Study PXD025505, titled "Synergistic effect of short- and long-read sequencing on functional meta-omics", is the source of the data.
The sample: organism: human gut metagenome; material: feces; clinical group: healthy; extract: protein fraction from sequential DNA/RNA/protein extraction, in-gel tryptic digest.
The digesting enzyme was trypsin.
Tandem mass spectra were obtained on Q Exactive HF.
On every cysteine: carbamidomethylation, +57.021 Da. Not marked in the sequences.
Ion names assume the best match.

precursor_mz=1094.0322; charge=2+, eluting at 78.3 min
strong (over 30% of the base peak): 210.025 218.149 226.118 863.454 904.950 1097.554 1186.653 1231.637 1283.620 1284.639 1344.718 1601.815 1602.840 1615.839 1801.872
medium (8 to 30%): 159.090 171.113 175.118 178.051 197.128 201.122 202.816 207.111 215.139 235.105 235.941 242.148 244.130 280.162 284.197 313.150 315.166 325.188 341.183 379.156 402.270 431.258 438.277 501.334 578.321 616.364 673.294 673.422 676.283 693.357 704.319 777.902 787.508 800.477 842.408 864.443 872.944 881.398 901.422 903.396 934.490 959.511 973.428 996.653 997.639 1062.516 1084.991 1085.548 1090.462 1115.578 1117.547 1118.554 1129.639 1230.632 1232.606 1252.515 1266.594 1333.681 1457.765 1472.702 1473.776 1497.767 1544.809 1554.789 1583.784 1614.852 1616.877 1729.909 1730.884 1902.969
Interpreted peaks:
218.15 y2
402.27 y4
501.33 y5
616.36 y6
800.48 y8
1129.64 y11
1186.65 y12
1333.68 y13
1583.78 y15
904.95 y17 2+
235.11 b2
379.16 b4
201.12 y2-NH3
872.94 y17-CH4SO 2+
673.29 b7-H2O
207.11 a2
313.15 internal SPQ
Sequences that fit:
  AYGSPQSYM(+15.99)GSEIAIDVLAAK, probability 99%
Modifications: oxidation on M9
Precursor mass error: -3.1 ppm
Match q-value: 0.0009
Precursor neutral mass: 2186.050 Da